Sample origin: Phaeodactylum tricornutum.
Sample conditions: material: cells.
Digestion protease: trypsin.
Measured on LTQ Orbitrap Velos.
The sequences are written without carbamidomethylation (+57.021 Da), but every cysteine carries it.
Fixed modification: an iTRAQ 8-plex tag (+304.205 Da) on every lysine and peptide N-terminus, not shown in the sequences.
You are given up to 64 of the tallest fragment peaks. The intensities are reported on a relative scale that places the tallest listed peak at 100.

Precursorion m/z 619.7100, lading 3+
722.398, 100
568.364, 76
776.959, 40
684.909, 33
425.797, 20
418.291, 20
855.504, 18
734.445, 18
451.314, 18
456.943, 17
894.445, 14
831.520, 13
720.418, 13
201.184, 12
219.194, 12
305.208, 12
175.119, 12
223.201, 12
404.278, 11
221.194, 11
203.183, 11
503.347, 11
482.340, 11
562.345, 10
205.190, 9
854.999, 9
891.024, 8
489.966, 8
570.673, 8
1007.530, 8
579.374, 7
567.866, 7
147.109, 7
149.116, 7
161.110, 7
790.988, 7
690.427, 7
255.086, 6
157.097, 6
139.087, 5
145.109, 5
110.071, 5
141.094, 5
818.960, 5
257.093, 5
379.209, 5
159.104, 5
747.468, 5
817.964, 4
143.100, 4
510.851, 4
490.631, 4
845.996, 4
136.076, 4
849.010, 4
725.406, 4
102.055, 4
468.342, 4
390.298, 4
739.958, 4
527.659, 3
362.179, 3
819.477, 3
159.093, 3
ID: LKIGDPFVFGR (almost certain)
PTMs: only the fixed ones
Molecular formula: C74[13C]14H141N21[15N]2O20
Theoretical neutral mass: 1856.1134 Da
Precursor mass error: -2.8 ppm
Intensity explained: 40%
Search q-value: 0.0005
Protein's organism: Phaeodactylum tricornutum
Residues whose order the peaks leave open: P6-F7, F9-G10
Annotated peaks:
175.119 → y1
362.179 → y3-NH3
379.209 → y3
390.298 → a1
418.291 → b1
425.797 → b2++
482.340 → b3++
510.851 → b4++
568.364 → b5++
690.427 → b7++
720.418 → y10++
722.398 → y6
739.958 → b8++
894.445 → y8
1007.530 → y9